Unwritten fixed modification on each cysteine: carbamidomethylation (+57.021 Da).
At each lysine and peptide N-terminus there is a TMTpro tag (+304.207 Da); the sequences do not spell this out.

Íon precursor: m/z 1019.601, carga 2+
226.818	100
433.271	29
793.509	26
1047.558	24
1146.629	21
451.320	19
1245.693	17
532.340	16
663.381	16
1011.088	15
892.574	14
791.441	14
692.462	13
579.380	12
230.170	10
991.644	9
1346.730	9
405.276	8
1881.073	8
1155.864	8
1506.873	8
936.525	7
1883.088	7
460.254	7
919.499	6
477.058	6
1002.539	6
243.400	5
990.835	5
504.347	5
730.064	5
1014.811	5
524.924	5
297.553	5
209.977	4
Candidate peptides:
#1 QVMQQQVVTLQK 0.99
PTMs: only the fixed ones | Molecular formula: C77[13C]14H158N20[15N]4O25S | Monoisotopic mass: 2037.1902 Da | Explained intensity: 59% | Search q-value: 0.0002 | Observed mass: 2037.187 Da | Residues the ladder does not order: none
Peaks accounted for: 405.276 is a1; 433.271 is b1; 451.320 is y1; 504.347 is a2; 532.340 is b2; 579.380 is y2; 663.381 is b3; 692.462 is y3; 791.441 is b4; 793.509 is y4; 892.574 is y5; 919.499 is b5; 991.644 is y6; 1011.088 is p-17^2; 1047.558 is b6; 1146.629 is b7; 1245.693 is b8; 1346.730 is b9; 1506.873 is y10

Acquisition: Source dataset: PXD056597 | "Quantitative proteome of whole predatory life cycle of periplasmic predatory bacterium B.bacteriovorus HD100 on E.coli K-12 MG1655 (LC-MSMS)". The sample analysed here came from Bdellovibrio bacteriovorus HD100. Sample details: strain: HD100 and K-12 MG1655; material: cell pellet; genotype: wild type; medium: Ca/HEPES buffer. Protease used: trypsin. The measurements were made on Orbitrap Fusion Lumos.